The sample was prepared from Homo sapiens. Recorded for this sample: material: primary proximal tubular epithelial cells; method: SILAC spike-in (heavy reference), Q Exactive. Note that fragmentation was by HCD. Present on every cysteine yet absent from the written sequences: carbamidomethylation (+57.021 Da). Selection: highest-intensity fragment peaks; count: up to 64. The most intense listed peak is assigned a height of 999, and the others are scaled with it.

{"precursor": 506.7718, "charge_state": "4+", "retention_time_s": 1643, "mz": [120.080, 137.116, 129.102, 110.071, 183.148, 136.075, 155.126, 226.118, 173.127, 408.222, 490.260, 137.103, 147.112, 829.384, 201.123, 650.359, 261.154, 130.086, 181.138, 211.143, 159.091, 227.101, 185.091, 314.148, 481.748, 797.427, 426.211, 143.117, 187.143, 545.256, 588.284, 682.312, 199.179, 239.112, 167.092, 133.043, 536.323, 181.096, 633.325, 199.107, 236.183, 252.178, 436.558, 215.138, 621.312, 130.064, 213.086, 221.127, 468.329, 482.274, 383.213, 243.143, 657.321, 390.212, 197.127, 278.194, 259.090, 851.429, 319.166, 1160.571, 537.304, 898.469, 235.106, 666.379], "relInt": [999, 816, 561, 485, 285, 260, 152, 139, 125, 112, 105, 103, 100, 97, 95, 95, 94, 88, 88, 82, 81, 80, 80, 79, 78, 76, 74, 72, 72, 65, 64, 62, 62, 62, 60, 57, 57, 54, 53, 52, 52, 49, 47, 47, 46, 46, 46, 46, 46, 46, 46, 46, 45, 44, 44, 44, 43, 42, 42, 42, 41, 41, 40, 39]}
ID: KPISTHTVDFTFNKFNK (99%)
Formula: C94H142N24O26
Calculated monoisotopic mass: 2023.0527 Da
Mass error: +2.7 ppm
Bonds covered: 10 of 16
Protein match: Integrin beta-5 (ITGB5, P18084)
Protein's organism: Homo sapiens
Neutral mass: 2023.058 Da
What each peak is: 110.071 = imm H, 120.080 = imm F, 129.102 = y1-H2O, 130.086 = y1-NH3, 147.112 = y1, 243.143 = y2-H2O, 261.154 = y2, 383.213 = b7²⁺, 390.212 = y3-H2O, 408.222 = y3, 481.748 = b9-NH3²⁺, 490.260 = b9²⁺, 536.323 = y4, 621.312 = y10-H2O²⁺, 633.325 = y5-NH3, 650.359 = y5, 797.427 = y6, 898.469 = y7, 1160.571 = y9